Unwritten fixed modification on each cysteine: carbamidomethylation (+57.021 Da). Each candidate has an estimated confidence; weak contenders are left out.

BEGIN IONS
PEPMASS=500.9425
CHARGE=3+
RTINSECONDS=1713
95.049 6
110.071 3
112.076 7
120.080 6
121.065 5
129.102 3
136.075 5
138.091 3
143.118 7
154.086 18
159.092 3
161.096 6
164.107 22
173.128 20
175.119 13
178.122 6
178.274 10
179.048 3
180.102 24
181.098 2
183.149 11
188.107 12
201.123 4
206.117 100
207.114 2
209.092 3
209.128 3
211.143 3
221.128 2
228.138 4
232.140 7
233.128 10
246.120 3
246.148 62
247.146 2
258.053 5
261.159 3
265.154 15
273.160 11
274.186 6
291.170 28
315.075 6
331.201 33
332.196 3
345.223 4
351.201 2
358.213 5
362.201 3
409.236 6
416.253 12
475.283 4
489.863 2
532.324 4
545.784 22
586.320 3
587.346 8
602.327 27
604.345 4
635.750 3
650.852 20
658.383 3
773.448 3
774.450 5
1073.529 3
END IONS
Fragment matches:
  602.33 y10^2
  545.78 y9^2
  173.13 a2
  650.85 y11^2
  175.12 y1
  409.24 y6^2
  120.08 imm(F)
  532.32 y4
  201.12 b2
  1073.53 y9-NH3
Candidate: SLPLGSEERPFLR (99%)
Modified residues: none; Monoisotopic mass: 1499.8096 Da; Precursor error: -2.6 ppm; Protein match: Semaphorin-4B (SEMA4B, Q9NPR2); Taxon: Homo sapiens

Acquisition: The sample comes from Homo sapiens. The protease used was trypsin. Data were collected with HCD fragmentation on Thermo Orbitrap Fusion Lumos Tribrid.